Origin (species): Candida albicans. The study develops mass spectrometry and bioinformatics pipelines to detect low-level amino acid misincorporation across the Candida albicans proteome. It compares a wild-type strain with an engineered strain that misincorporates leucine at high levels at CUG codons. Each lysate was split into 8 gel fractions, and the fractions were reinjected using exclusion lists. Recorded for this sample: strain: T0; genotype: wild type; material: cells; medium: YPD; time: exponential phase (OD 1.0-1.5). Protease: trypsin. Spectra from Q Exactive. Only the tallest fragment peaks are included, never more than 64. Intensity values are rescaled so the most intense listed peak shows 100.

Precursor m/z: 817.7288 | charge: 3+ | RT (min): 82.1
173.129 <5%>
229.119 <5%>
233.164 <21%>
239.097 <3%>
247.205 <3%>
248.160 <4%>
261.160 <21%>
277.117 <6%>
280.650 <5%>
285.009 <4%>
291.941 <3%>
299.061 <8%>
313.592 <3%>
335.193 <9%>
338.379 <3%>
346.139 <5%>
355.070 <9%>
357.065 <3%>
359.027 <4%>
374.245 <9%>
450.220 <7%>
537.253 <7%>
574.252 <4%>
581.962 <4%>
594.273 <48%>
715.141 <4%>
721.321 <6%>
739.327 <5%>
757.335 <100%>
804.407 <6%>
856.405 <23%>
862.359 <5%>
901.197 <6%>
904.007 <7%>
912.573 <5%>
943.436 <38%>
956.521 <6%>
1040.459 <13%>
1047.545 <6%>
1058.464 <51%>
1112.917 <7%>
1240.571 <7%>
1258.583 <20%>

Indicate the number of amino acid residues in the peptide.
Residues: 22.

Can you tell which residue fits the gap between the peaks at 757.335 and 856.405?
The separation is 99.070, consistent with valine (V) at residue mass 99.068.

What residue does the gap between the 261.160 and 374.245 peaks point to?
Observed difference: 113.085. Matching residue: leucine or isoleucine (L/I). Residue mass: 113.084.

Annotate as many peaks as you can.
- y2 +TK, 248.160
- y3 +S, 335.193
- y4 +D, 450.220
- y5 +S, 537.253
- y6 +G, 594.273
- y7 +Y, 757.335
- y8 +V, 856.405
- y9 +S, 943.436
- y10 +D, 1058.464
- y12 +SL, 1258.583
- b2 +FI, 261.160
- b3 +I, 374.245
- y7-H2O, 739.327
- y10-H2O, 1040.459
- y12-H2O, 1240.571
- a2, 233.164
- int LD, 229.119
- int FE, 277.117

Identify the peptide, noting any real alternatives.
{"FIIWTQGAFESLDSVYGSDSTK": "99%"}

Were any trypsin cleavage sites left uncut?
The peptide contains none.

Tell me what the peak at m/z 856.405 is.
The peak at m/z 856.405 comes from y8, that is, the last 8 residues (VYGSDSTK), charge 1+.

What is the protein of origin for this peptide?
Large ribosomal subunit protein uL4 (RPL4B, A0A1D8PFV1), residues 248 to 269.

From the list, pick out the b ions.
b2 and b3.